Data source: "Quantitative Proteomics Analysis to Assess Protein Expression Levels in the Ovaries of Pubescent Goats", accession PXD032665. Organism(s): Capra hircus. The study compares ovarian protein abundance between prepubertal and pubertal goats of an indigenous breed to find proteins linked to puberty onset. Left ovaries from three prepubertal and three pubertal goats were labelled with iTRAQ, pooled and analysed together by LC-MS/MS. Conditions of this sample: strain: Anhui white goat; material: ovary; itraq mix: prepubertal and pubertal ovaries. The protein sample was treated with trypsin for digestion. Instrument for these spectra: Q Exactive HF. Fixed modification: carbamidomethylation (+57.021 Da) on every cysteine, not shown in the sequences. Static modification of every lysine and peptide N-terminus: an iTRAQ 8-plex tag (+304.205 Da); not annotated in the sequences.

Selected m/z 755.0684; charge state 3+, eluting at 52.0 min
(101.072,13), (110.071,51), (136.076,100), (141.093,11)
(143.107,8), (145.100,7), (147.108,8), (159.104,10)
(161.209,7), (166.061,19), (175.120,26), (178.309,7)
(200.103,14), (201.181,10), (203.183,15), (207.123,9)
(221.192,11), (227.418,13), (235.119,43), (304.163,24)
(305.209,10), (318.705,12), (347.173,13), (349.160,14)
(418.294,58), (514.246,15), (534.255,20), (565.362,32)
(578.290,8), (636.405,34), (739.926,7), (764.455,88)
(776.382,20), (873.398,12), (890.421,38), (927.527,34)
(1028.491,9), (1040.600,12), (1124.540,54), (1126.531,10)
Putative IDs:
- IFAQYLVPHNLETEER (prob. 99%)
Error: -5.2 ppm; Share of listed intensity explained: 80%; Cleavages seen: 13 of 15; Measured neutral mass: 2262.183 Da; Order taken from the database: L11-E12, T13-E14
Peak annotations:
136.076  imm(Y)
764.455  b4
418.294  b1
1124.540  y9
110.071  imm(H)
235.119  int PH
890.421  y7
636.405  b3
927.527  b5
565.362  b2
175.120  y1
304.163  y2
534.255  y4
776.382  y6
514.246  y8 2+
200.103  int AQ
349.160  int PHN
101.072  imm(Q)
347.173  int FAQ
873.398  y7-NH3
1040.600  b6
207.123  int PH-CO